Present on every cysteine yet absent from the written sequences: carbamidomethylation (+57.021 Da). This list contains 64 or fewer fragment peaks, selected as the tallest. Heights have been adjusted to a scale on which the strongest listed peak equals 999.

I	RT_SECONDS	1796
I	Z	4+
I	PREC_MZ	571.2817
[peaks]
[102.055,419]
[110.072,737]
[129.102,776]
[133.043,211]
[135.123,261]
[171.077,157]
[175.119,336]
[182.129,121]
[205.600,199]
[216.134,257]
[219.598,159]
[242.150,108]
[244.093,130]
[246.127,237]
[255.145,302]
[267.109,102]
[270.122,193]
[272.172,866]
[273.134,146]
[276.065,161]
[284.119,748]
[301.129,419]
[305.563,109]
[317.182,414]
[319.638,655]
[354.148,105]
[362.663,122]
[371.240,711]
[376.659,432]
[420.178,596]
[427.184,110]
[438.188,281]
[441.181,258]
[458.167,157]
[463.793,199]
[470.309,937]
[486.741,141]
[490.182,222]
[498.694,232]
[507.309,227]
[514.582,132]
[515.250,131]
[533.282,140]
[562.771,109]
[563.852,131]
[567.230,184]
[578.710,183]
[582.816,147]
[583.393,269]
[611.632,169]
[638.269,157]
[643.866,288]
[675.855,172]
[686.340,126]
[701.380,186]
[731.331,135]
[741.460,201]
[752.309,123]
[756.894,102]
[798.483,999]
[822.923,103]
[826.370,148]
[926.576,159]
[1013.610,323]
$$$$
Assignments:
| m/z | ion |
|---|---|
| 102.06 | Imm-E |
| 110.07 | Imm-H |
| 133.04 | Imm-C(cam) |
| 175.12 | y1 |
| 216.13 | int SK |
| 219.60 | b3^2 |
| 244.09 | int NE |
| 255.15 | y2-NH3 |
| 267.11 | int HE |
| 272.17 | y2 |
| 273.13 | a2 |
| 276.07 | int DC |
| 284.12 | b4^2 |
| 301.13 | b2 |
| 319.64 | b5^2 |
| 371.24 | y3 |
| 376.66 | b6^2 |
| 420.18 | b3-H2O |
| 438.19 | b3 |
| 441.18 | b7^2 |
| 463.79 | y9^2 |
| 470.31 | y4 |
| 490.18 | b8-NH3^2 |
| 498.69 | b8^2 |
| 507.31 | y10^2 |
| 563.85 | y11^2 |
| 567.23 | b4 |
| 578.71 | b9^2 |
| 583.39 | y5 |
| 638.27 | b5 |
| 643.87 | y12^2 |
| 701.38 | y13^2 |
| 741.46 | y7 |
| 752.31 | b6 |
| 756.89 | y14-H2O^2 |
| 798.48 | y8 |
| 822.92 | y15^2 |
| 926.58 | y9 |
| 1013.61 | y10 |
Proposed peptide: HYHEANEDCISKGGTLVVPR
Match probability: 99%
PTMs: only the fixed ones
Theoretical neutral mass: 2281.0910 Da
Error: +2.9 ppm
Bonds covered: 17 of 19
Stretches of unproven order: H1-Y2, G14-T15

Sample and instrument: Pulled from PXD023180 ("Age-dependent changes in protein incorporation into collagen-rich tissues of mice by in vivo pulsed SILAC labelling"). This one is from Mus musculus. Conditions of this sample: treatment: pulsed SILAC heavy lysine diet. Proteins were proteolysed with trypsin. For these spectra the fragmentation method was HCD.